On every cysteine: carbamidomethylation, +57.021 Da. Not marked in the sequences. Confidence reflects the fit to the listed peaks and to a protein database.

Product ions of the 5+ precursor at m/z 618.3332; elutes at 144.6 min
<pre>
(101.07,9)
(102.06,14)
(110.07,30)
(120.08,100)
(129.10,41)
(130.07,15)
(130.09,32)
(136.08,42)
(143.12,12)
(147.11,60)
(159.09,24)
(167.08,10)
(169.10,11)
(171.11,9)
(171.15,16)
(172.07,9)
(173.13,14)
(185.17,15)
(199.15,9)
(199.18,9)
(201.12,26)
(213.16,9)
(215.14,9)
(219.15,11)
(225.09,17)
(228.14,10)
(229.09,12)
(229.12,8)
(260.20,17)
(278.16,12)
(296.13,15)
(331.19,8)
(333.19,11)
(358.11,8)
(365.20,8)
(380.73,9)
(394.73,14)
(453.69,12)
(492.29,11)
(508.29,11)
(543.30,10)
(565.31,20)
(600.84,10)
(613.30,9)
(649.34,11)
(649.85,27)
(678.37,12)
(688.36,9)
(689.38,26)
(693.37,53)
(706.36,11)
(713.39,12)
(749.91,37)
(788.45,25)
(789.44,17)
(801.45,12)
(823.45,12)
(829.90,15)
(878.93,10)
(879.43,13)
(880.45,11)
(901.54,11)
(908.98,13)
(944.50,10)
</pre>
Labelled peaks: {"y(1) +K": 147.11, "y(2) +W": 333.19, "y(11)²⁺": 649.85, "y(12)²⁺ +S": 693.37, "y(13)²⁺ +I": 749.91, "y(14)²⁺ +F": 823.45, "y(16)²⁺ +GN": 908.98, "y(17)²⁺ +A": 944.50, "b(2) +VA": 171.11, "b(3) +G": 228.14, "b(4) +H": 365.20, "b(7) +PNI": 689.38, "b(8) +V": 788.45, "b(8)²⁺": 394.73, "b(10)²⁺ +IN": 508.29, "b(11)²⁺ +N": 565.31, "b(12)²⁺ +A": 600.84, "y(1)-H2O": 129.10, "y(1)-NH3": 130.09, "a(2)": 143.12, "int. GN": 172.07, "int. IS-CO": 173.13, "int. IV-CO": 185.17, "int. IS": 201.12, "int. IV": 213.16, "int. NN": 229.09, "E immonium": 102.06, "H immonium": 110.07, "F immonium": 120.08, "W immonium": 159.09}
Rank 1: VAGHPNIVINNAAGNFISPTERLSPNAWK
Certainty: confident
Mods: none; Elemental formula: C138H215N41O40; Share of listed intensity explained: 62%; From protein: 2,4-dienoyl-CoA reductase [(3E)-enoyl-CoA-producing], mitochondrial (DECR1, Q16698); Residues: 134-162; Measured neutral mass: 3086.630 Da; Stretches of unproven order: V1-A2, P5-I7, I9-N10, G14-N15, P19-A27

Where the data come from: The sample comes from Homo sapiens. The sample: method: Q Exactive, LC-MS/MS. Digestion protease: trypsin. Fragmentation was carried out by HCD.